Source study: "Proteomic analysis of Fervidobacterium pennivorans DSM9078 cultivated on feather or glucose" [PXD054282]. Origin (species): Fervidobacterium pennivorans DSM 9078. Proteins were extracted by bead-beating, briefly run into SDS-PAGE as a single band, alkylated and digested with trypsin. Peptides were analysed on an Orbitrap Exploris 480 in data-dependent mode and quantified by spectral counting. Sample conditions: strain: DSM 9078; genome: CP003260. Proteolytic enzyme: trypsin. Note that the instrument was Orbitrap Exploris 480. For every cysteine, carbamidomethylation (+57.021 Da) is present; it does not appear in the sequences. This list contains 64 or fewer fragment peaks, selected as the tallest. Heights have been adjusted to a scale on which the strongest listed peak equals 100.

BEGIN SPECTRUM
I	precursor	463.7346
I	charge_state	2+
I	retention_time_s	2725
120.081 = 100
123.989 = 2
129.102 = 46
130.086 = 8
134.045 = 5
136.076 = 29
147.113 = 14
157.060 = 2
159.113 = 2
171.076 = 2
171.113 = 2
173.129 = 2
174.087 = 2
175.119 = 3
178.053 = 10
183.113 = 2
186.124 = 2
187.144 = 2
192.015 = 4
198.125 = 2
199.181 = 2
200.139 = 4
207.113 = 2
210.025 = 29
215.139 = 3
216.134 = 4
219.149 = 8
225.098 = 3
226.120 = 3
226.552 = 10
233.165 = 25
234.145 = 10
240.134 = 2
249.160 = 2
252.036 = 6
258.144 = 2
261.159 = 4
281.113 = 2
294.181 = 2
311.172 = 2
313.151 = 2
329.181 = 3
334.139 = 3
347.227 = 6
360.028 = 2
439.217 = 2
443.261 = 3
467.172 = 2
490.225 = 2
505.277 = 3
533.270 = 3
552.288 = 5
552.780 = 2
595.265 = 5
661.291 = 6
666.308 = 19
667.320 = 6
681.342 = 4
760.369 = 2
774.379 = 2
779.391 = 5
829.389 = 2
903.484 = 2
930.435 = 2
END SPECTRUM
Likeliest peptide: FLAKEGFD
Est. probability: 0.85
Alternatives: something else (prob. 0.15)
Molecular formula: C44H63N9O13; Calculated mass: 925.4545 Da; Precursor error: +0.1 ppm; Backbone bonds with an ion: 6 of 7; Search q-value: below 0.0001; Species: Fervidobacterium pennivorans; Neutral mass: 925.455 Da; Termini: one end was not made by the enzyme; Residues whose order the peaks leave open: E5-G6
Fragment matches: 120.081: Imm-F | 233.165: a_2 | 666.308: y_6 | 779.391: y_7 | 134.045: y_1 | 595.265: y_5 | 261.159: b_2 | 329.181: int. AKE | 443.261: b_4-NH3 | 334.139: int. EGF | 467.172: y_4 | 311.172: int. AKE-H2O | 281.113: y_2